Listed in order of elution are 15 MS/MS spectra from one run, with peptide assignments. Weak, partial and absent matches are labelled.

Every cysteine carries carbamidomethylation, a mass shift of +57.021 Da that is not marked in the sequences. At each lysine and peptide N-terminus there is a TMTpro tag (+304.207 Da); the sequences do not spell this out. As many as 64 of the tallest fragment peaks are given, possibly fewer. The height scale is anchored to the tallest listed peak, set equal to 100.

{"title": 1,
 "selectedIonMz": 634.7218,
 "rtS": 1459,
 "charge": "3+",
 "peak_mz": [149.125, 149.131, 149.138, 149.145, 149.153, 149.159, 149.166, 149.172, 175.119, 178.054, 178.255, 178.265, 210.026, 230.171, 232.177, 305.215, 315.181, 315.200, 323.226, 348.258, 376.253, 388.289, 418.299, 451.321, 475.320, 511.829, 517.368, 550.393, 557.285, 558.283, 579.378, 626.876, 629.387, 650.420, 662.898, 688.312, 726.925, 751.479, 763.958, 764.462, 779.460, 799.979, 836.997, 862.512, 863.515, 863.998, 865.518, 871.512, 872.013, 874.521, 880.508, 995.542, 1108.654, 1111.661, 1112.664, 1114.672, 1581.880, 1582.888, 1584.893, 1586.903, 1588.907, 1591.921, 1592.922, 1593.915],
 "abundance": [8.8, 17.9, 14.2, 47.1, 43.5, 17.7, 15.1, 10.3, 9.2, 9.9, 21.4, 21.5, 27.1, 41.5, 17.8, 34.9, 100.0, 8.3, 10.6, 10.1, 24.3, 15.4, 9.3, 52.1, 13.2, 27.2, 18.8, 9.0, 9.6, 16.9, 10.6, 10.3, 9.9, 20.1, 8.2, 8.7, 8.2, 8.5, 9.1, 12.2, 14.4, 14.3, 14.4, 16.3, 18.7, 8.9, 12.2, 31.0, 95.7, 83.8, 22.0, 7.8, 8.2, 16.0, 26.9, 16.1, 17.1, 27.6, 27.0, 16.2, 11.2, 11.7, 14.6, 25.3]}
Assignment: AVKDTEAQK
Confidence: 0.99
Lower-ranked matches: nothing close
Peak annotations: y1 = 451.321, cleaved tag = 305.215, b4++ = 511.829, b1 = 376.253, y5 = 880.508, y3 = 650.420, y4 = 779.460, b2 = 475.320, y8++ isotope = 764.462, y2 = 579.378, b6++ = 626.876, a1 = 348.258, y8++ = 763.958, y6 = 995.542

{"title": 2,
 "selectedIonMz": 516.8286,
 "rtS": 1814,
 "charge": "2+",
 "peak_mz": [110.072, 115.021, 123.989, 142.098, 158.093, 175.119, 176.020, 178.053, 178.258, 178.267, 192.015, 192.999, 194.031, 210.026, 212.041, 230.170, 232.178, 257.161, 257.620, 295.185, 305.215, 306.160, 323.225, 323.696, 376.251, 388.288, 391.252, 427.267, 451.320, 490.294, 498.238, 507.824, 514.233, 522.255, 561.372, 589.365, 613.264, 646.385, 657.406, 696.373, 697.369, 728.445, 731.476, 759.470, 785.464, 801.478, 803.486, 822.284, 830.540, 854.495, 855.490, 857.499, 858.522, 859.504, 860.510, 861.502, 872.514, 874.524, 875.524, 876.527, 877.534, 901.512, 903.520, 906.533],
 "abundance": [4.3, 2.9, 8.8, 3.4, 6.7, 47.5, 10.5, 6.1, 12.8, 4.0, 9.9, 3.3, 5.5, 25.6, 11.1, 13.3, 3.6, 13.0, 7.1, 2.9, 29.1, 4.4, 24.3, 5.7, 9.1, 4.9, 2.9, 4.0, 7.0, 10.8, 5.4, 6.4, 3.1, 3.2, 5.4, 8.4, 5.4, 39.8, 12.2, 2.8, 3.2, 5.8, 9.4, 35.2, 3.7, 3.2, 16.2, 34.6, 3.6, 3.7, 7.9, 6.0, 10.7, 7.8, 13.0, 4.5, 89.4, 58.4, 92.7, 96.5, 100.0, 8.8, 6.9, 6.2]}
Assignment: AGGVGLVR
Confidence: 0.99
Lower-ranked matches: nothing close
Peak annotations: y1 = 175.119, b5 = 646.385, b6 = 759.470, cleaved tag = 305.215, y2-NH3 = 257.161, y7 = 657.406, b3 = 490.294, a6 = 731.476, b1 = 376.251, b4 = 589.365, y1-NH3 = 158.093, prec-H2O++ = 507.824, a4 = 561.372, y4-NH3 = 427.267

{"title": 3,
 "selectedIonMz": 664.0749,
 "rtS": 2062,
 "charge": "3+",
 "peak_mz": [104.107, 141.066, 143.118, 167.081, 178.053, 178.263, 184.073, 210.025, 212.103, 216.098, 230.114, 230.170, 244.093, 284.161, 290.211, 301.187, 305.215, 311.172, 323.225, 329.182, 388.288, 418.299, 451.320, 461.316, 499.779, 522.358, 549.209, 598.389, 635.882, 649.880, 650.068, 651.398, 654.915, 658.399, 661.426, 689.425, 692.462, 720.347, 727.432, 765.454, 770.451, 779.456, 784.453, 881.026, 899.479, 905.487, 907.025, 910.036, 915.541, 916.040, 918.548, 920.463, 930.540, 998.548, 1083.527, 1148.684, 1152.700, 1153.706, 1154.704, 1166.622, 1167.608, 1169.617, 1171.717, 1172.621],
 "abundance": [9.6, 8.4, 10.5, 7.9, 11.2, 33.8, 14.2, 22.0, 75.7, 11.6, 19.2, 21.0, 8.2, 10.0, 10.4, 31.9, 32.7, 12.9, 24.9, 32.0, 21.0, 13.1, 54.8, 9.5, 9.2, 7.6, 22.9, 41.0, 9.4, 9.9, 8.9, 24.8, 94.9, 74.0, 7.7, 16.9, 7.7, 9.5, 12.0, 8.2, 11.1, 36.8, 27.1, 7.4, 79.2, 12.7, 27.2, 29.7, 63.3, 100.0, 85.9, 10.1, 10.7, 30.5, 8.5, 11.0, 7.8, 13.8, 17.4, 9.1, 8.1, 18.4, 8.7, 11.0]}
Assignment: RVEPLRNELQK
Confidence: 0.90
Lower-ranked matches: nothing close
Peak annotations: prec-NH3+++ = 658.399, y1 = 451.320, cleaved tag = 305.215, y8++ = 651.398, b3 = 689.425, b10++ = 770.451, b8++ = 649.880, b1 = 461.316, y10++ = 765.454, y3 = 692.462, a3 = 661.426

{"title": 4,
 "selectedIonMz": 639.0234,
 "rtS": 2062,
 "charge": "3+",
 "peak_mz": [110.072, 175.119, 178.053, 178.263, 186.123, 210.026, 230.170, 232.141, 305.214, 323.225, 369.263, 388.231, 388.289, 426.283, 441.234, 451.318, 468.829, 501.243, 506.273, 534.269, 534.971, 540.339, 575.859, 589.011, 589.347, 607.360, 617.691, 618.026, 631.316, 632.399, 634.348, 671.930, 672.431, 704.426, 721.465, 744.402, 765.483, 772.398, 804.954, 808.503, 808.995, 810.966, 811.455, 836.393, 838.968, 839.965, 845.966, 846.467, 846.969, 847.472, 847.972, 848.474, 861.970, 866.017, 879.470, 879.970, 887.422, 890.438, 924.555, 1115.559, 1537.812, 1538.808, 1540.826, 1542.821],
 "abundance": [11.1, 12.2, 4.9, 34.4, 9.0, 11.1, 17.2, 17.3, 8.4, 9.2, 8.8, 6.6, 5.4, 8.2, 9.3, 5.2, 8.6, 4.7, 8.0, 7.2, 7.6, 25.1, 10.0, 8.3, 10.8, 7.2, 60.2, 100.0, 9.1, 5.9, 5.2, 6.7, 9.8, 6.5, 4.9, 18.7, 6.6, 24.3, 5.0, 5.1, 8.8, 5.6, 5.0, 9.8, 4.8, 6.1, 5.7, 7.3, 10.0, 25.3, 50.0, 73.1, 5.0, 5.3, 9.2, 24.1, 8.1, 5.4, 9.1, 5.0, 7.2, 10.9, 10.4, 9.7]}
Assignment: KNIDALSGM[Oxidation]EGR
Confidence: 0.90
Lower-ranked matches: nothing close
Peak annotations: prec-CH4SO+++ isotope = 618.026, prec-CH4SO+++ = 617.691, b4++ = 540.339, y8-CH4SO = 772.398, y2 = 232.141, y1 = 175.119, b5++ = 575.859, y8 = 836.393, b1++ = 369.263, cleaved tag = 305.214, b2++ = 426.283, y9-CH4SO = 887.422, b8++ = 704.426, b6++ = 632.399, b11-H2O++ = 861.970, y5-CH4SO = 501.243

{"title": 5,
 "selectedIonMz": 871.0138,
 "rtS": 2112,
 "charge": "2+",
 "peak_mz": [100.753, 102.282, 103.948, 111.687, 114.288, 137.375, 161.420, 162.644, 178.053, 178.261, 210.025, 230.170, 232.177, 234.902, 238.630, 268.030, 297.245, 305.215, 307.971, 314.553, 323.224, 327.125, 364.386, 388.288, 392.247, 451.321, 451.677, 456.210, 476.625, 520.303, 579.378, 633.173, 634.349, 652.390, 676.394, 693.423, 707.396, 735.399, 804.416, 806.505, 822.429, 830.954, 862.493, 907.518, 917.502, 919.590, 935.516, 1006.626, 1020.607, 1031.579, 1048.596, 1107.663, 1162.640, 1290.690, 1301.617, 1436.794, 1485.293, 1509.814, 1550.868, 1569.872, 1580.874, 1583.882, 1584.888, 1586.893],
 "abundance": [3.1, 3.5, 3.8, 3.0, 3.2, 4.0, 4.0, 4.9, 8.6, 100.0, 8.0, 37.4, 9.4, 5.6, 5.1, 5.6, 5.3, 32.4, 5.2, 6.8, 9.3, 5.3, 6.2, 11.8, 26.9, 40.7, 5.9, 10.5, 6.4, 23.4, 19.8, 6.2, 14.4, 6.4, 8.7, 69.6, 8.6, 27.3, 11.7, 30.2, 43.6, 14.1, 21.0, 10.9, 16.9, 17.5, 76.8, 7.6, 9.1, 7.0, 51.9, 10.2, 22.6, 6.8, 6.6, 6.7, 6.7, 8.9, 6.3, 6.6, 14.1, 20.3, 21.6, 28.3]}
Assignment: LM[Oxidation]EQLQVQK
Confidence: 0.90
Lower-ranked matches: nothing close
Peak annotations: b5 = 935.516, b4 = 822.429, y1 = 451.321, cleaved tag = 305.215, y4 = 806.505, b7 = 1162.640, prec-NH3++ = 862.493, y2 = 579.378, y5 = 919.590, b5-H2O = 917.502, b4-H2O = 804.416, a5 = 907.518, b8 = 1290.690

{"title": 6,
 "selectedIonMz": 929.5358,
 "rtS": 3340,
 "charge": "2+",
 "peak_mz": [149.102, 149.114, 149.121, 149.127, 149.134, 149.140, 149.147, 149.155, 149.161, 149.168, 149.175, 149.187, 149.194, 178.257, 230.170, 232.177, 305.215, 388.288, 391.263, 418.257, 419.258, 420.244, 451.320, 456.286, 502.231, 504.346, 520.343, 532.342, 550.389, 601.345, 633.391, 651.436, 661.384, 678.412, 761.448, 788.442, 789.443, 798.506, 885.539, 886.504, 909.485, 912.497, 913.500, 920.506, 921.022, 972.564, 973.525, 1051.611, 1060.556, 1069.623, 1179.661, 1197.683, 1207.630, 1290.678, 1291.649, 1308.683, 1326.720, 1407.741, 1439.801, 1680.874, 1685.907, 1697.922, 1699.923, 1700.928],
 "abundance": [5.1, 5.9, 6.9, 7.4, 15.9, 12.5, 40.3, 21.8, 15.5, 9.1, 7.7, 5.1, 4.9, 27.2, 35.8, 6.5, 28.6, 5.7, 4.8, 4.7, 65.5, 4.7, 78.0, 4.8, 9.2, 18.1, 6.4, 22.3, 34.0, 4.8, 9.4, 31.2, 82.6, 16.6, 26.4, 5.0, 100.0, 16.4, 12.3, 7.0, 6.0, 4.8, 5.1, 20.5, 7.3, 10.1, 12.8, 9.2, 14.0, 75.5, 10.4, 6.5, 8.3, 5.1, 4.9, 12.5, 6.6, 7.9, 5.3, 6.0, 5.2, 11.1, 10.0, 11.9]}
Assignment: NLEQPSSFTVK
Confidence: 0.99
Lower-ranked matches: nothing close
Peak annotations: b4 = 789.443, b3 = 661.384, y1 = 451.320, y7 = 1069.623, b1 = 419.258, y2 = 550.389, y3 = 651.436, cleaved tag = 305.215, a4 = 761.448, b2 = 532.342, a2 = 504.346, y4 = 798.506, b7 = 1060.556, b6 = 973.525, b9 = 1308.683, y5 = 885.539, y8-H2O = 1179.661, y6 = 972.564, a3 = 633.391, y7-H2O = 1051.611, b8 = 1207.630, b10 = 1407.741, prec-NH3++ = 921.022, b5 = 886.504, y9 = 1326.720, y8 = 1197.683, y10 = 1439.801, b9-H2O = 1290.678, b9-NH3 = 1291.649, a1 = 391.263

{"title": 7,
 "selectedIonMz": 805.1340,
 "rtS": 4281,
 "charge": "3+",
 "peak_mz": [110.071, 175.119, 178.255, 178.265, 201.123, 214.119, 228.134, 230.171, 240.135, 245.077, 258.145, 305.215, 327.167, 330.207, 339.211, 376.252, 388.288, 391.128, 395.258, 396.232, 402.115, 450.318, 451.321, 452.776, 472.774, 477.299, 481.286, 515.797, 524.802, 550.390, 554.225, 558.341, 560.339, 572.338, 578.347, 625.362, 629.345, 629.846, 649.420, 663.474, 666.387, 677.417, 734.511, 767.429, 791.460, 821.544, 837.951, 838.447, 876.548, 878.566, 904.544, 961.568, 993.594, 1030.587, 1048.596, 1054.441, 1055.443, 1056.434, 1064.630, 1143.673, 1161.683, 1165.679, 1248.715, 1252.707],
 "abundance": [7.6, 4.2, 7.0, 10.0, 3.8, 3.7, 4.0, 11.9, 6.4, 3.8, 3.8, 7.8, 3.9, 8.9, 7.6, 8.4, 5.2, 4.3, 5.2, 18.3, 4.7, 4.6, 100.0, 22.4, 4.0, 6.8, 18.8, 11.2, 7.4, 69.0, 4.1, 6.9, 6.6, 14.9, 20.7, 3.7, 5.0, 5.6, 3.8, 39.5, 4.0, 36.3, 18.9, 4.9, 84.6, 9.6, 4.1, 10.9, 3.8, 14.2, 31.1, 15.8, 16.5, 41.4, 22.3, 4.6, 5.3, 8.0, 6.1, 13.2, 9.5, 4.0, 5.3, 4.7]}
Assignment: ATTVNIGSISTADGSALVK
Confidence: 0.99
Lower-ranked matches: nothing close
Peak annotations: y1 = 451.321, b5 = 791.460, y2 = 550.390, b8-H2O = 1030.587, y3 = 663.474, b4 = 677.417, b6 = 904.544, b8 = 1048.596, b3 = 578.347, y4 = 734.511, y7 = 993.594, b7 = 961.568, y6 = 878.566, b9-H2O = 1143.673, y5 = 821.544, b9 = 1161.683, b1 = 376.252, cleaved tag = 305.215, b2 = 477.299, b3-H2O = 560.339, int. IGS-H2O = 240.135, y8 = 1064.630, b10 = 1248.715, y10 = 1252.707, y9 = 1165.679, int. NI = 228.134, int. TV = 201.123, a4 = 649.420, a6 = 876.548, int. IGS = 258.145, int. VN = 214.119

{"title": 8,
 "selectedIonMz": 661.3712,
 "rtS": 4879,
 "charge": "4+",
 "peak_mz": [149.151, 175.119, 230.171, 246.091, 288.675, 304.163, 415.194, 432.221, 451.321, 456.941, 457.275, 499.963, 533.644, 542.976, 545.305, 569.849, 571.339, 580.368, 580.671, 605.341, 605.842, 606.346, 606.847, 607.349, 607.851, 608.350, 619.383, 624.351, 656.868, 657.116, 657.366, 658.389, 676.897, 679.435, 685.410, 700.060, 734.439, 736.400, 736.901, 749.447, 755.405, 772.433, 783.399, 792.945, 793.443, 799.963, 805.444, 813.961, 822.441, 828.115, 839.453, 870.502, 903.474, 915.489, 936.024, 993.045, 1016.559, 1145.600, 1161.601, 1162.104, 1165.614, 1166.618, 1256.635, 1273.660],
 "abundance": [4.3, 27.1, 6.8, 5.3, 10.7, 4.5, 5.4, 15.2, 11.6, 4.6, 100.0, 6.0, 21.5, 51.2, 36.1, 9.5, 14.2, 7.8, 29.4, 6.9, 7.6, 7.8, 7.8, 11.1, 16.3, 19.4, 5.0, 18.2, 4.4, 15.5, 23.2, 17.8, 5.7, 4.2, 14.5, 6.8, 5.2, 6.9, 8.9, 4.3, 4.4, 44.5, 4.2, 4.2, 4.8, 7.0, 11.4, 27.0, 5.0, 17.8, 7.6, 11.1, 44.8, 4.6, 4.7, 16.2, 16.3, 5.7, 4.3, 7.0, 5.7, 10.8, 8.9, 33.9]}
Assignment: RDFKVDQEIMNIIQER
Confidence: 0.99
Lower-ranked matches: nothing close
Peak annotations: b6+++ = 457.275, b8+++ = 542.976, y7 = 903.474, y6 = 772.433, y4 = 545.305, y10 = 1273.660, b9+++ = 580.671, y1 = 175.119, b8++ = 813.961, prec-NH3++++ isotope = 657.366, b10+++ = 624.351, y5 = 658.389, y8 = 1016.559, b11++ = 993.045, prec-NH3++++ = 657.116, y3 = 432.221, b6++ = 685.410, b8-NH3++ = 805.444, b9++ = 870.502, b2++ = 288.675, b4-NH3++ = 569.849, y10-NH3 = 1256.635, b12+++ = 700.060, b7+++ = 499.963, y9 = 1145.600, b6-NH3++ = 676.897, y3-NH3 = 415.194, int. MN = 246.091, b5-NH3++ = 619.383, b10++ = 936.024, y2 = 304.163, prec-H2O++++ = 656.868, y6-NH3 = 755.405

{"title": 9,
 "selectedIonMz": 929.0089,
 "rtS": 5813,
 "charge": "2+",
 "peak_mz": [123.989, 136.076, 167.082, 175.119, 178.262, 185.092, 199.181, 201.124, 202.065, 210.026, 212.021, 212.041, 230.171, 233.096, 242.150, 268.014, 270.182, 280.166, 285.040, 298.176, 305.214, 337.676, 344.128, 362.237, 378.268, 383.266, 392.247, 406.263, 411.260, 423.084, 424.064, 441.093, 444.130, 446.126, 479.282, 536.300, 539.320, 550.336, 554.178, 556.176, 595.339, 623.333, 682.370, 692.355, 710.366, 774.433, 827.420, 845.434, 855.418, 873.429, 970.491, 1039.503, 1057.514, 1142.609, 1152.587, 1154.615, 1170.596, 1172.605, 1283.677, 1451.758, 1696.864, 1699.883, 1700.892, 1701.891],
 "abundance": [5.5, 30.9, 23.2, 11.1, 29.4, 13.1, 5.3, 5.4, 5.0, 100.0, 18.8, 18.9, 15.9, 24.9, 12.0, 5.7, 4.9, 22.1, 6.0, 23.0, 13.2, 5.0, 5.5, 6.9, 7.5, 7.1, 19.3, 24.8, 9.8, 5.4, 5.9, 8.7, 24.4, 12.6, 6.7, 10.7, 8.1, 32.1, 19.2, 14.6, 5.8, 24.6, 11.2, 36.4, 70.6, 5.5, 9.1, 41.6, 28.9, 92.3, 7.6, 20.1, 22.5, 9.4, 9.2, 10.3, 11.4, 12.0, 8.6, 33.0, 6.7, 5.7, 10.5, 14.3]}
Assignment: TPAEALASFDYIVR
Confidence: 0.99
Lower-ranked matches: nothing close
Peak annotations: y13 = 1451.758, y4 = 550.336, imm. Y = 136.076, b1 = 406.263, cleaved tag = 305.214, y1 = 175.119, y10 = 1154.615, y11 = 1283.677, a1 = 378.268, b5 = 774.433

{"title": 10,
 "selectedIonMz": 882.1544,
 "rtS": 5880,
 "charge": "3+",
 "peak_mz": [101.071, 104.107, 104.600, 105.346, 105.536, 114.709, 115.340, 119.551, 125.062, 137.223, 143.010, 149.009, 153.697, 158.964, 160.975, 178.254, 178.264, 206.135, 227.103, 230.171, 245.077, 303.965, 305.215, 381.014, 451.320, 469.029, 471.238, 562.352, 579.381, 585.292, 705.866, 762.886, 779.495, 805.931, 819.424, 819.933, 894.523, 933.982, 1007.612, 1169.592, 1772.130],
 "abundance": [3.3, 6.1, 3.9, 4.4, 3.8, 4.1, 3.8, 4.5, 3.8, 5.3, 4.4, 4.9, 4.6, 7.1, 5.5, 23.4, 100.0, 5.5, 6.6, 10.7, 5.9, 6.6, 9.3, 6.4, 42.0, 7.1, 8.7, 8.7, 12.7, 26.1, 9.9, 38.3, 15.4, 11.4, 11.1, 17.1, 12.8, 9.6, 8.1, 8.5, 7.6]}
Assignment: SYRDDIDLQNLIDSLQK
Confidence: 0.99
Lower-ranked matches: nothing close
Peak annotations: y1 = 451.320, b10++ = 762.886, b7++ = 585.292, b11++ isotope = 819.933, y4 = 779.495, y5 = 894.523, y2 = 579.381, b11++ = 819.424, b9++ = 705.866, cleaved tag = 305.215, y2-NH3 = 562.352, b5++ = 471.238, b7 = 1169.592, y6 = 1007.612, imm. Q = 101.071

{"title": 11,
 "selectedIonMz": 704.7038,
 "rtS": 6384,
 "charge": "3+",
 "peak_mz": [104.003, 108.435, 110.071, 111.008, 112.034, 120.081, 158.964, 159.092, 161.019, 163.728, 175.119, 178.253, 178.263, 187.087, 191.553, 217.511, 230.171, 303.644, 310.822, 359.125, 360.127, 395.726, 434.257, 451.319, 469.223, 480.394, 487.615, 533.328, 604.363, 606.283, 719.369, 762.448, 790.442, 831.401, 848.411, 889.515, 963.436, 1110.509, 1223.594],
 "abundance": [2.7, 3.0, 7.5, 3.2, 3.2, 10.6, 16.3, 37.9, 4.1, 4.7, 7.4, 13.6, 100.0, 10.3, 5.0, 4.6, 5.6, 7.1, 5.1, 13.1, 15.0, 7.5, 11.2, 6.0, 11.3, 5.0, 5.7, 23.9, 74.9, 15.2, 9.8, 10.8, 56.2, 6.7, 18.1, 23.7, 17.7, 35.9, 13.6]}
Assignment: EVAWVIFDEIHYMR
Confidence: 0.99
Lower-ranked matches: nothing close
Peak annotations: b3 = 604.363, b4 = 790.442, imm. W = 159.092, y8 = 1110.509, b2 = 533.328, b5 = 889.515, y6 = 848.411, y7 = 963.436, y4 = 606.283, y9 = 1223.594, y3 = 469.223, b1 = 434.257, a4 = 762.448, imm. F = 120.081, y5 = 719.369, imm. H = 110.071, y1 = 175.119, y4++ = 303.644

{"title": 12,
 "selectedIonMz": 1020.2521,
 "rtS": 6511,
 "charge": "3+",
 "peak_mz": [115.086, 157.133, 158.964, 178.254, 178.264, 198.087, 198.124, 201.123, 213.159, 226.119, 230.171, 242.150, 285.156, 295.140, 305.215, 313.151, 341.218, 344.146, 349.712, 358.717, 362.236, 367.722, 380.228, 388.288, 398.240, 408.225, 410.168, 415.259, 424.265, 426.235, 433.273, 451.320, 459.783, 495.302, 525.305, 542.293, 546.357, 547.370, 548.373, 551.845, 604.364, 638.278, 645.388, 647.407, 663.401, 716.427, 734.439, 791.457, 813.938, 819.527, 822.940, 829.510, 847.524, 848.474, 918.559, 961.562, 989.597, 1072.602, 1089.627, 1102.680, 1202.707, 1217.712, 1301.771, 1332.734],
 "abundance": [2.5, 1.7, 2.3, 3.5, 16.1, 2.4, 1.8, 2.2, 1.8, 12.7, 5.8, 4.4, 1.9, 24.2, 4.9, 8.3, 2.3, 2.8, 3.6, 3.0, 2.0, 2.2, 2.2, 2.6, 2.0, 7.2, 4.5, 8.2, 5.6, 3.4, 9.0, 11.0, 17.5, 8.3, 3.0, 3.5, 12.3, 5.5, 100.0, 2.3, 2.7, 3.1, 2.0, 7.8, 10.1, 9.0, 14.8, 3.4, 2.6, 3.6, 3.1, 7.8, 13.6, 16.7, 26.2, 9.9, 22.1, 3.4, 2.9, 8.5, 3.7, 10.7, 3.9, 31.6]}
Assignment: GAITSIAALDDPQSIVLQLGQDPK
Confidence: 0.99
Lower-ranked matches: nothing close
Peak annotations: y2 = 548.373, b11 = 1332.734, b7 = 918.559, int. PQS-H2O = 295.140, b8 = 989.597, y5 = 848.474, b5 = 734.439, b6 = 847.524, int. PQ = 226.119, b3 = 546.357, y1 = 451.320, b10 = 1217.712, y3 = 663.401, y6 = 961.562, b2 = 433.273, b5-H2O = 716.427, b9 = 1102.680, int. PQS = 313.151, b2-H2O = 415.259, b4 = 647.407, b6-H2O = 829.510, cleaved tag = 305.215, int. LQ = 242.150, y9 = 1301.771, y8 = 1202.707, a6 = 819.527, y7-NH3 = 1072.602, int. PQSI = 426.235, y4 = 791.457, int. PQSIV = 525.305, y7 = 1089.627, int. LDD = 344.146, int. VLQ = 341.218, int. SI = 201.123, b1 = 362.236, y3-H2O = 645.388, int. IV = 213.159, int. PQ-CO = 198.124

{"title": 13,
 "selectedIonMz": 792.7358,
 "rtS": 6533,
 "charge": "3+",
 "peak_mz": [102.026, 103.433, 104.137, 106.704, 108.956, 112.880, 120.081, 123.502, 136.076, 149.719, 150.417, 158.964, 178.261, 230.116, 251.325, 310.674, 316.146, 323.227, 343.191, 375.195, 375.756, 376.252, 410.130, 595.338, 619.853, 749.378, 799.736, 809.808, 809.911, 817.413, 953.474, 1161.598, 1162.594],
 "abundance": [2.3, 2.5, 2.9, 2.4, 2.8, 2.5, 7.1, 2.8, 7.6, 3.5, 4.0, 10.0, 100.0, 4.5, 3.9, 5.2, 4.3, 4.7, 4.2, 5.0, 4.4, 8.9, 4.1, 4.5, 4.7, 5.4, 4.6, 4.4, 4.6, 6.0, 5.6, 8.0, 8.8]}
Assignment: APM[Oxidation]EFGYVGIDSILEQMR
Confidence: 0.60
Lower-ranked matches: nothing close
Peak annotations: b1 = 376.252, y10 isotope = 1162.594, y10 = 1161.598, imm. Y = 136.076, imm. F = 120.081, b6 = 953.474, b4 = 749.378

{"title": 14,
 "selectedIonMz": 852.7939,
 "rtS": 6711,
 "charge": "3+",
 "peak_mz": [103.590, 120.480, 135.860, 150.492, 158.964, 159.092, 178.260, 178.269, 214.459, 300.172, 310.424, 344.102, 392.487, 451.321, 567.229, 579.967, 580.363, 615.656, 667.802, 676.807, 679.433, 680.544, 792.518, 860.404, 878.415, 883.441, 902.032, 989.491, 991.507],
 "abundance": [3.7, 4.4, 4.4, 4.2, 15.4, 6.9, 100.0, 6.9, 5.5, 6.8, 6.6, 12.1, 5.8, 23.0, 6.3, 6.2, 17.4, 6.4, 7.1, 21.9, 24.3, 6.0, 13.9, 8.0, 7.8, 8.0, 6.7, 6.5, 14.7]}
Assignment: QDENSICNSLLWLVEK
Confidence: 0.90
Lower-ranked matches: nothing close
Peak annotations: y3 = 679.433, y1 = 451.321, y2 = 580.363, b6 = 991.507, y4 = 792.518, b5-H2O = 860.404, b5 = 878.415, imm. W = 159.092

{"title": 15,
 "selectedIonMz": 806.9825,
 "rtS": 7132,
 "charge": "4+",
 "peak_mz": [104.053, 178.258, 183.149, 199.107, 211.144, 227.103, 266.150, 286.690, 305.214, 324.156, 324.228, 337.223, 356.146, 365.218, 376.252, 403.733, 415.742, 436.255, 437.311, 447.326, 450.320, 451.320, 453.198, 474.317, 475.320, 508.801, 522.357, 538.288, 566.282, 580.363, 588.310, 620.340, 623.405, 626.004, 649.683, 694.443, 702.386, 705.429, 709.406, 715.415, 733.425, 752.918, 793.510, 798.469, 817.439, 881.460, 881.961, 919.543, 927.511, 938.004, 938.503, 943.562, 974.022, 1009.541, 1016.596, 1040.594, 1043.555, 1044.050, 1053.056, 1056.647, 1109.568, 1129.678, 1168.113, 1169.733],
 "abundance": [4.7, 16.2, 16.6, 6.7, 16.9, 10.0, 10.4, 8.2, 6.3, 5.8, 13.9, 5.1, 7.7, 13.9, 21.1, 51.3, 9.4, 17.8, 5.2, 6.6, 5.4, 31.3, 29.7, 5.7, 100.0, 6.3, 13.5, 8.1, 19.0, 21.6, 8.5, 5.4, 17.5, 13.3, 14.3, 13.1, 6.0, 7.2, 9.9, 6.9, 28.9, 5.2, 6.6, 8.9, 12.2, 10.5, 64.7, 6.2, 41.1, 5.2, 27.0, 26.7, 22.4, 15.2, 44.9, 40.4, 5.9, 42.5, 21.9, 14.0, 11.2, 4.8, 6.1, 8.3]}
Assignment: AVPPEEIPPAVAPSIPLLLPLPEEK
Confidence: 0.99
Lower-ranked matches: nothing close
Peak annotations: b2 = 475.320, y4++ = 403.733, y6 = 1016.596, b6 = 927.511, b7 = 1040.594, y1 = 451.320, int. PPEE = 453.198, y2 = 580.363, b1 = 376.252, int. PPEEI = 566.282, int. PPAVA = 436.255, int. PPAV = 365.218, int. IPL = 324.228, int. PPA = 266.150, y3 = 709.406, b5 = 798.469, int. PEE = 356.146, a2 = 447.326, y6++ = 508.801, cleaved tag = 305.214, y5 = 919.543, int. PPE = 324.156, int. IPLL = 437.311, y7 = 1129.678

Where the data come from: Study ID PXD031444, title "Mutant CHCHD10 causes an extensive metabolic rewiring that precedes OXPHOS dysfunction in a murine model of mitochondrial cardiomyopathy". The sample under study is from Mus musculus. The sample: material: heart. Proteins were subjected to digestion with trypsin. The spectra come from Orbitrap Fusion Lumos, and fragmentation was by HCD.